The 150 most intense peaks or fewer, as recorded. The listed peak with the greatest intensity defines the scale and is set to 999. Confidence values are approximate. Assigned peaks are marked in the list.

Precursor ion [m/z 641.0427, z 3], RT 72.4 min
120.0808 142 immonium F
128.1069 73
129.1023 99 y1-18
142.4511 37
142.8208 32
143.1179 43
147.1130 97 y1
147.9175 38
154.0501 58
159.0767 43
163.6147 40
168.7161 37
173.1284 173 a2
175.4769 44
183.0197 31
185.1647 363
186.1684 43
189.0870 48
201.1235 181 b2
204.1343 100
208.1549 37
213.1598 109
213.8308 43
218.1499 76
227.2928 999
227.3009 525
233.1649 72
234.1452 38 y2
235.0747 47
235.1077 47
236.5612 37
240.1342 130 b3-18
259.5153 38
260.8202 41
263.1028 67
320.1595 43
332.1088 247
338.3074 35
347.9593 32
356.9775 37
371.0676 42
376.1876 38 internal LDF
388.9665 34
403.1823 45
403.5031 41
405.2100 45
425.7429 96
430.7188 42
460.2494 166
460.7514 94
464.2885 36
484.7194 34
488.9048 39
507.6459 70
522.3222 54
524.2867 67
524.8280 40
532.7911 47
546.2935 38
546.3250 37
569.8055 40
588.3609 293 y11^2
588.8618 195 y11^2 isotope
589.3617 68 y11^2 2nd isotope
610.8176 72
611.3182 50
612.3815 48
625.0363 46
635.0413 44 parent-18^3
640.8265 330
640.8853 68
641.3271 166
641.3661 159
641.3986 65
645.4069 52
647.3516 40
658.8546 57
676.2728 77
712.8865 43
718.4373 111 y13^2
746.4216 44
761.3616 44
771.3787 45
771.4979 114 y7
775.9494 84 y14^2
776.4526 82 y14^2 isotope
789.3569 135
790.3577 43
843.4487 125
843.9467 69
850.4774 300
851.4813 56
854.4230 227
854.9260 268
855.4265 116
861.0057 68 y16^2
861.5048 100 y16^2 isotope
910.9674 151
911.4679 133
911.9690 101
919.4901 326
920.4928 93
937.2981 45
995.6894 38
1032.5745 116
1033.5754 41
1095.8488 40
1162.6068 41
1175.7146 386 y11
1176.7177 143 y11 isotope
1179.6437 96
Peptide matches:
1) VTGLDFIPGLHPILTLSK - fairly high, 90%
Chemical formula: C91H149N21O24
Theoretical neutral mass: 1920.1084 Da
Precursor error: -1.1 ppm
Bond coverage: 7 of 17
Source protein: Leptin (LEP, P41159)
Protein's organism: Homo sapiens
Precursor neutral mass: 1920.106 Da
Stretches of unproven order: V1-T2, G3-L4, F6-I7, P8-H11, P12-L16

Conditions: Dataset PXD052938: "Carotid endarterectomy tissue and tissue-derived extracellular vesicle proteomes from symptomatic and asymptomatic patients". The sample comes from Homo sapiens. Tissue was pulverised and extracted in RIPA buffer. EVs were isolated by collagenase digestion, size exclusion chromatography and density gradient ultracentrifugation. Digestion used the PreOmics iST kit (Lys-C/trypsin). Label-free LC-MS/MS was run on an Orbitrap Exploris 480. Digestion protease: trypsin. Recorded with HCD fragmentation (instrument: Orbitrap Exploris 480).